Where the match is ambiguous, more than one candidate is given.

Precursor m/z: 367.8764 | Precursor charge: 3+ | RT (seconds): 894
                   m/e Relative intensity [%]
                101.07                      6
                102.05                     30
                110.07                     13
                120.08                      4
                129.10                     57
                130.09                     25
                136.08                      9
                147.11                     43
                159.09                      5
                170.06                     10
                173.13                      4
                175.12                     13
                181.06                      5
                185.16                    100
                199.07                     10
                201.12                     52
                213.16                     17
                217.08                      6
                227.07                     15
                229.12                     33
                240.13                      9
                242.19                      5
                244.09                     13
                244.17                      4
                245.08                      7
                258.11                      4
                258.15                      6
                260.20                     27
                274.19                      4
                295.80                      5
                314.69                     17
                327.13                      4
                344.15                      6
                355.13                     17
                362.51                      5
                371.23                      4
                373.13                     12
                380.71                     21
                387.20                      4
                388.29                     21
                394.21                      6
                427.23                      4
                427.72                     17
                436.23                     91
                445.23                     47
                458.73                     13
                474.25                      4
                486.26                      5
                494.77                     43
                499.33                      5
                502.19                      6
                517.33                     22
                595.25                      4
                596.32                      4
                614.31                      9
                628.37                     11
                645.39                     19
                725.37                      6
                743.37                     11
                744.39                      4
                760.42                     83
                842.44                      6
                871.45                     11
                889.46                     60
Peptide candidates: {"LVEDQEKLK": "99%"}
Formula: C48H84N12O17 | Calculated monoisotopic mass: 1100.6077 Da | Bonds covered: 8 of 8
Peak labels:
| m/z | ion |
|---|---|
| 185.16 | a2 |
| 436.23 | y7-18^2 |
| 760.42 | y6 |
| 889.46 | y7 |
| 129.10 | y1-18 |
| 201.12 | int(VE-28) |
| 445.23 | y7^2 |
| 147.11 | y1 |
| 494.77 | y8^2 |
| 229.12 | int(VE) |
| 102.05 | imm E |
| 260.20 | y2 |
| 130.09 | y1-17 |
| 517.33 | y4 |
| 388.29 | y3 |
| 380.71 | y6^2 |
| 645.39 | y5 |
| 355.13 | int(EDQ-18) |
| 213.16 | b2 |
| 314.69 | y5-17^2 |
| 227.07 | int(ED-18) |
| 244.09 | int(DQ) |
| 373.13 | int(EDQ) |
| 628.37 | y5-17 |
| 871.45 | y7-18 |
| 240.13 | int(EK-18) |
| 245.08 | int(ED) |
| 101.07 | imm Q |
| 258.15 | int(EK) |
| 344.15 | int(VED) |
| 217.08 | int(ED-28) |
| 242.19 | y2-18 |
| 371.23 | int(EKL) |
| 258.11 | int(QE) |

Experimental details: The sample material stems from Homo sapiens. Peptides were produced with trypsin as the protease. Fragmentation by HCD.